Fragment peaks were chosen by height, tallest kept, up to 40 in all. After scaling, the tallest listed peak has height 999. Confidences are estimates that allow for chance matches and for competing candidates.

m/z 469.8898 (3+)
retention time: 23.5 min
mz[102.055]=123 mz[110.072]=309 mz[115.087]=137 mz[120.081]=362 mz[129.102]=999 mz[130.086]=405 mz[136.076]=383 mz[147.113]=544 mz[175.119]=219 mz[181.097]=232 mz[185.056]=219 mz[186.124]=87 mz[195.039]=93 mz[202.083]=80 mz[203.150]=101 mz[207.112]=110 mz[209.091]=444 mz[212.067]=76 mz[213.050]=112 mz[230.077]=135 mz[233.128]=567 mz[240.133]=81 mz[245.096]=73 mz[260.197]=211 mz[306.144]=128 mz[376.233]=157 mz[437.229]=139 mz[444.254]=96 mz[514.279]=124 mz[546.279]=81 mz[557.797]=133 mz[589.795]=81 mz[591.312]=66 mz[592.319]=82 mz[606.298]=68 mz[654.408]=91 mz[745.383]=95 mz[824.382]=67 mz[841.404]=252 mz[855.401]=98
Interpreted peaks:
y1 +K	147.113
y2 +L	260.197
y7 2+	444.254
y9 2+ +GM[+15.9949]	546.279
y10 2+ +S	589.795
b2 +DN	230.077
y1-H2O	129.102
y1-NH3	130.086
y9-CH4SO 2+	514.279
y10-CH4SO 2+	557.797
b2-H2O	212.067
b2-NH3	213.050
a2	202.083
E immonium	102.055
Putative IDs:
* DNSGM[+15.9949]IDRNELK (90%)
Modifications: oxidation on M5
Chemical formula: C55H94N18O23S
Monoisotopic mass: 1406.6460 Da
Error: +1.1 ppm
Backbone bonds with an ion: 5 of 11

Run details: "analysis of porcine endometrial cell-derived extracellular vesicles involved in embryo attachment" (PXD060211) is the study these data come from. The specimen is from Sus scrofa domesticus. Recorded for this sample: strain: primary endometrial cells; material: extracellular vesicles from cell culture medium; medium: DMEM without fetal bovine serum. For digestion, trypsin was used. Instrument for these spectra: Q Exactive.